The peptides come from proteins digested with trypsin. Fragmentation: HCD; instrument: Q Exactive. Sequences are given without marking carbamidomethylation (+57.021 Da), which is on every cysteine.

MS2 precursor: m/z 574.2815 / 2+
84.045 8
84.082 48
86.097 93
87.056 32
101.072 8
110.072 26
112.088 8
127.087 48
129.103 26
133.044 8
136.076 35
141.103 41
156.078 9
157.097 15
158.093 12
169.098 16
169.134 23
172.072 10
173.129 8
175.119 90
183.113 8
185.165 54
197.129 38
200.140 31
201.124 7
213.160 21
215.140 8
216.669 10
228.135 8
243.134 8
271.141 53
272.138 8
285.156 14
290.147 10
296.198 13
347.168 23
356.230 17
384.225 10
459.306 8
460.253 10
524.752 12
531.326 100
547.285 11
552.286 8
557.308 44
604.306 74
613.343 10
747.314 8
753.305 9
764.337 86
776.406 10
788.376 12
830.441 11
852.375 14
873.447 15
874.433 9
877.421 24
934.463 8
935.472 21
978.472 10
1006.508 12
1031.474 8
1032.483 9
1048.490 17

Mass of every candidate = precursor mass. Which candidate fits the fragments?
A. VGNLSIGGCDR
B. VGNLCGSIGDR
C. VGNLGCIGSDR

VGNLCGSIGDR (B).

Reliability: 0.99
Assigned peaks: y1+ = 175.119 | y2+ = 290.147 | y3+ = 347.168 | y4+ = 460.253 | y5+ = 547.285 | y6+ = 604.306 | y7+ = 764.337 | y8+ = 877.421 | y10+ = 1048.490 | y10++ = 524.752 | b2+ = 157.097 | b3+ = 271.141 | b4+ = 384.225 | y1-NH3+ = 158.093 | y2-H2O+ = 272.138 | y7-NH3+ = 747.314 | a2+ = 129.103 | a4+ = 356.230 | GN internal = 172.072 | SI-CO internal = 173.129 | SI-H2O internal = 183.113 | NL-CO internal = 200.140 | SI internal = 201.124 | NL internal = 228.135 | GNL internal = 285.156 | imm L/I = 86.097 | imm N = 87.056 | imm R-NH3 = 112.088 | imm C(cam) = 133.044